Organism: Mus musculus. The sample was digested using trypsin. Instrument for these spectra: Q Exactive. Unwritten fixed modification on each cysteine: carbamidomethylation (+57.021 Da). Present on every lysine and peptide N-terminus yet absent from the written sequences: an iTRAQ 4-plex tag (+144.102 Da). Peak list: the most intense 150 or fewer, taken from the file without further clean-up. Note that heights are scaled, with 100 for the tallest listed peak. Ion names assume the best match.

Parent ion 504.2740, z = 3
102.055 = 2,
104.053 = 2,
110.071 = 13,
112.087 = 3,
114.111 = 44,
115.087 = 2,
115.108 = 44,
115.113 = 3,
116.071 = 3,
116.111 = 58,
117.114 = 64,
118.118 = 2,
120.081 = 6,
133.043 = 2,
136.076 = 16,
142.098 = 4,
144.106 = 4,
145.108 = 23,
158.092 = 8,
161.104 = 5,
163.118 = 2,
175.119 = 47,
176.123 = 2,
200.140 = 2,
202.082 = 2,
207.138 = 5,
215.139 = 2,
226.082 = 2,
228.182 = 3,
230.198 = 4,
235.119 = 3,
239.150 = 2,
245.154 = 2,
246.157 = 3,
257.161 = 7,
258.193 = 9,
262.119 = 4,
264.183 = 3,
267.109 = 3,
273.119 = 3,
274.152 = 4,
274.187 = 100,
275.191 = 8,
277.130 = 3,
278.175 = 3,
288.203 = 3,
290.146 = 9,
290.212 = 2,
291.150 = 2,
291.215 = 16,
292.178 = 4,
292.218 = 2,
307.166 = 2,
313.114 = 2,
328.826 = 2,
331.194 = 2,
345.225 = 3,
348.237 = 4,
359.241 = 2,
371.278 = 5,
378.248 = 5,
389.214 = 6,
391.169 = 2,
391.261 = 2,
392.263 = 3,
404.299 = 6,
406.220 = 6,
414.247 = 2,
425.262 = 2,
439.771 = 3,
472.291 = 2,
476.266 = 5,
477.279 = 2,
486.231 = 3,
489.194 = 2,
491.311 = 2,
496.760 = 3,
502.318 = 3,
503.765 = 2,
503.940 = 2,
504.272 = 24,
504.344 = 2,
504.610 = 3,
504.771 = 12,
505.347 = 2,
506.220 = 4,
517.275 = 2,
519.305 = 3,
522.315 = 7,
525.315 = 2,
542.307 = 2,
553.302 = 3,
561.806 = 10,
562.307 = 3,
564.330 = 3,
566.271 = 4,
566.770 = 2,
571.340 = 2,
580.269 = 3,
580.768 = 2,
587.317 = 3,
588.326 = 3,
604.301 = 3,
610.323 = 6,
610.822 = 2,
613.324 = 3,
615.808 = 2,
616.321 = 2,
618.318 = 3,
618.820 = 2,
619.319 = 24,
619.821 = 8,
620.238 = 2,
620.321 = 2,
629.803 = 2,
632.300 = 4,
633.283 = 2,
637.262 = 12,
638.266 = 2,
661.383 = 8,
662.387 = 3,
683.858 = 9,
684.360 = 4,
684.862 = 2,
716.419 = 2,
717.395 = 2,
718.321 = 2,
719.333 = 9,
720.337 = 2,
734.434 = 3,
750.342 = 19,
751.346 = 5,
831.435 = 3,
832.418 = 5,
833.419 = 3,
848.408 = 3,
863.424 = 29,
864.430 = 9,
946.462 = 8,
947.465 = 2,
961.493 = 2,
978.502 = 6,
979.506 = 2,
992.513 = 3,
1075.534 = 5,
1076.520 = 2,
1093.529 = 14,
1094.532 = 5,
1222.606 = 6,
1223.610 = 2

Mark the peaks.
y1 +R 175.119, y2 +V 274.187, y3 +D 389.214, y5 +ED 633.283, y7 +SK 992.513, y7²⁺ 496.760, y8²⁺ +L 553.302, y9²⁺ +N 610.323, b1 +F 292.178, b2 +N 406.220, b3 +L 519.305, b5²⁺ +SK 439.771, b7²⁺ +ED 561.806, b8²⁺ +D 619.319, y1-NH3 158.092, y2-NH3 257.161, y4-H2O 486.231, b4-H2O 588.326, a1 264.183, a3 491.311, precursor³⁺ 504.272, int(KED) 517.275, int(KEDD) 632.300, immonium E 102.055, immonium R-NH3 112.087, immonium F 120.081, cleaved tag 145.108, reporter ion 114.111, reporter ion 115.108, reporter ion 115.113, reporter ion 116.111, reporter ion 117.114, reporter ion+i 118.118, y1+i 176.123, y2+i 275.191, precursor³⁺+i 504.610, b7²⁺+i 562.307, y9²⁺+i 610.822, b8²⁺+i 619.821, b8²⁺+2i 620.321

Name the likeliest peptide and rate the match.
- FNLSKEDDVR	0.99